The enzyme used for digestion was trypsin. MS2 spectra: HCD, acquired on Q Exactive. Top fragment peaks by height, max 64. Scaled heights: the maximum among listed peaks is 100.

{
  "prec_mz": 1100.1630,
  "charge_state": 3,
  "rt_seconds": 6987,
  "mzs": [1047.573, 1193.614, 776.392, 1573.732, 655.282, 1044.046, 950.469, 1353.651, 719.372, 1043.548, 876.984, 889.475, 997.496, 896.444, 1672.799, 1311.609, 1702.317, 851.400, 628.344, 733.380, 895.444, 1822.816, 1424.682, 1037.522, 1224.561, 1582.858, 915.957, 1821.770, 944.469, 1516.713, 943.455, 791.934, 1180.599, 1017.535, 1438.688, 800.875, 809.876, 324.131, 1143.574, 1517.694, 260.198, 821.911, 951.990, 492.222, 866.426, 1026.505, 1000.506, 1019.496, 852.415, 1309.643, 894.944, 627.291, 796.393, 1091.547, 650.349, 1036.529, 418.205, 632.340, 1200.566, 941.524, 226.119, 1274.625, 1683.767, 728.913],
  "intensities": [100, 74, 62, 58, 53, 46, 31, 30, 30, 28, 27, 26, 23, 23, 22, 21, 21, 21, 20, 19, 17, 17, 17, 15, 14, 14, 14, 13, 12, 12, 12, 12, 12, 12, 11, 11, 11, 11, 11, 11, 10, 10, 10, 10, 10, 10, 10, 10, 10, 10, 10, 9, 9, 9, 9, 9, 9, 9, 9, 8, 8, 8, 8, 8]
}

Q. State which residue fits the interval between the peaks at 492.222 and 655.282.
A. Between the peaks lies a gap of 163.060, matching tyrosine (Y), for which the residue mass is 163.063.

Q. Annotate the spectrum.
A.
- 719.372: y7
- 776.392: y8
- 889.475: y9
- 1017.535: y10
- 1180.599: y11
- 1309.643: y12
- 1438.688: y13
- 1683.767: y15
- 324.131: b3
- 492.222: b5
- 655.282: b6
- 851.400: b8
- 950.469: b9
- 1200.566: b11
- 1000.506: y10-NH3
- 1019.496: b10-H2O
- 627.291: a6

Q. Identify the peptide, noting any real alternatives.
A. HGEPAYPVVSYGDGWNMEEYQLGPGGFVDK 99%

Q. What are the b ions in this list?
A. b3, b5, b6, b8, b9 and b11.